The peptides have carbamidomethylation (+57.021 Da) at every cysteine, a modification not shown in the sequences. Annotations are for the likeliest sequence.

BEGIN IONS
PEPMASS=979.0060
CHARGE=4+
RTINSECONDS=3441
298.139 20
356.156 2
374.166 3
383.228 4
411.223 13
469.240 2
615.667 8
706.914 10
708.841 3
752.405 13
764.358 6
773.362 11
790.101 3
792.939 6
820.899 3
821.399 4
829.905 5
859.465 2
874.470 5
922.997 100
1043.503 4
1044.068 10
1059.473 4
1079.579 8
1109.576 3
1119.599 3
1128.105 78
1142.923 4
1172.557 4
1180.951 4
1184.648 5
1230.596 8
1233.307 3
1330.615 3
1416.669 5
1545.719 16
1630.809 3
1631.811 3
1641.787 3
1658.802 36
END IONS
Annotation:
y13 2+	706.914
y15 2+	792.939
y16 2+	874.470
y17 2+	922.997
y17 3+	615.667
y19 2+	1044.068
y20 2+	1079.579
y21 2+	1128.105
y21 3+	752.405
y22 2+	1184.648
y22 3+	790.101
y30 3+	1142.923
y33 3+	1233.307
b4	374.166
b11	1230.596
b12	1416.669
b12 2+	708.841
b13	1545.719
b13 2+	773.362
b14	1658.802
b14 2+	829.905
y21-NH3 2+	1119.599
b4-H2O	356.156
b5-H2O	469.240
b13-H2O 2+	764.358
b14-NH3	1641.787
b14-H2O 2+	820.899
b14-NH3 2+	821.399
a14	1630.809
int. PAE	298.139
int. ELPA	411.223
a14 13C	1631.811
Best hit: NTGTLTLEREDWELPAELPYGDTTLVPLRGGETLR 90%
Chemical formula: C172H274N46O58 | Monoisotopic mass: 3911.9905 Da | Mass error: +1.1 ppm | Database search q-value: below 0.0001 | Protein: Dihydroorotase (pyrC, Q0KEE2) | Protein positions: 306-340 | Species: Cupriavidus necator | Observed mass: 3911.995 Da

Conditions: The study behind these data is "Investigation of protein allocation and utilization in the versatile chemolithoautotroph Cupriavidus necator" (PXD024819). Organism: Cupriavidus necator H16. Sample conditions: strain: H16 (DSM 428); genome: GCA_000009285.2; material: whole cells; setting: chemostat steady state; medium: minimal medium, ammonium limitation (fructose carbon source); dilution rate: 0.20 per hour. The digestion used trypsin. Acquired on Q Exactive HF with HCD.